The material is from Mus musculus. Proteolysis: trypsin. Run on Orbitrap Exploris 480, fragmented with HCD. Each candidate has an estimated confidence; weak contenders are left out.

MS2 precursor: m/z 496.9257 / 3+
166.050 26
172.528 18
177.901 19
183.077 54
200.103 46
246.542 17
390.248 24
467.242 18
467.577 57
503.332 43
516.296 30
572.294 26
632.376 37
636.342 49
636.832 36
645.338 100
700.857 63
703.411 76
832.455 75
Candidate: AQEEAKEAELSRK
Confidence in the match: 99%
Could also be: n/a
Modified residues: none; Elemental formula: C61H105N19O24; Matched intensity: 78%; Cleavages seen: 7 of 12; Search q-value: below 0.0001; Protein match: DnaJ homolog subfamily C member 9 (Dnajc9, Q91WN1); Protein's organism: Mus musculus; Observed mass: 1487.755 Da; Stretches of unproven order: A1-Q2, A5-K6, S11-K13
Peaks accounted for:
- b2-NH3, 183.077
- b2, 200.103
- y3, 390.248
- y4, 503.332
- y9^2, 516.296
- y5, 632.376
- y11-H2O^2, 636.342
- y11-NH3^2, 636.832
- y11^2, 645.338
- y12-NH3^2, 700.857
- y6, 703.411
- y7, 832.455